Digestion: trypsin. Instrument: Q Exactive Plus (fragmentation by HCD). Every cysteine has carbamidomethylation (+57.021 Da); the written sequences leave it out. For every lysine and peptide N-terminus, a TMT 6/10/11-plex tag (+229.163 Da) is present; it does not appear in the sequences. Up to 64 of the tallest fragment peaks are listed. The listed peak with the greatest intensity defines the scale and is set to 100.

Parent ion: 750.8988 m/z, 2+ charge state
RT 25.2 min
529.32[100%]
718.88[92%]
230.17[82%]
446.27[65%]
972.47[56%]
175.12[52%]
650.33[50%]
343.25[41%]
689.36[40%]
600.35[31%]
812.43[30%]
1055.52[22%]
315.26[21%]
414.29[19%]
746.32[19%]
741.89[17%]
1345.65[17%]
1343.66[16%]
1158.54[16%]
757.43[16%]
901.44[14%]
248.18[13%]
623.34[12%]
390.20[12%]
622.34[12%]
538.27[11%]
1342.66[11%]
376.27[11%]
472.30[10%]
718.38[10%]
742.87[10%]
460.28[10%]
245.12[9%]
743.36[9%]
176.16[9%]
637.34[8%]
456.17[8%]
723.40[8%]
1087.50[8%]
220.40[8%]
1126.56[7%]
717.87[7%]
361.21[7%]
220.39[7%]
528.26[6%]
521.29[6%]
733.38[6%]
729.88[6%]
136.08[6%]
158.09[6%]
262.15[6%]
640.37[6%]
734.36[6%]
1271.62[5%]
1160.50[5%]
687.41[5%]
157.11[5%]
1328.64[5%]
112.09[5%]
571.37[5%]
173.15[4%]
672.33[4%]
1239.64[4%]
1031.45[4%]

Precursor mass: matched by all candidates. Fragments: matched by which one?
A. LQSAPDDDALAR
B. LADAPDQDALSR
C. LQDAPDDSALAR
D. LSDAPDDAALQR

B, which is LADAPDQDALSR.

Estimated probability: 99%
Fragment assignments:
y1	175.12
y2	262.15
y4	446.27
y6	689.36
y8	901.44
y9	972.47
y10	1087.50
y11	1158.54
b1	343.25
b2	414.29
b3	529.32
b4	600.35
b6	812.43
b8	1055.52
b9	1126.56
b10	1239.64
y1-H2O	157.11
y1-NH3	158.09
y2-NH3	245.12
y6-NH3	672.33
a1	315.26
parent-H2O 2+	741.89
int PDQD	456.17
immonium R-NH3	112.09
intact tag	230.17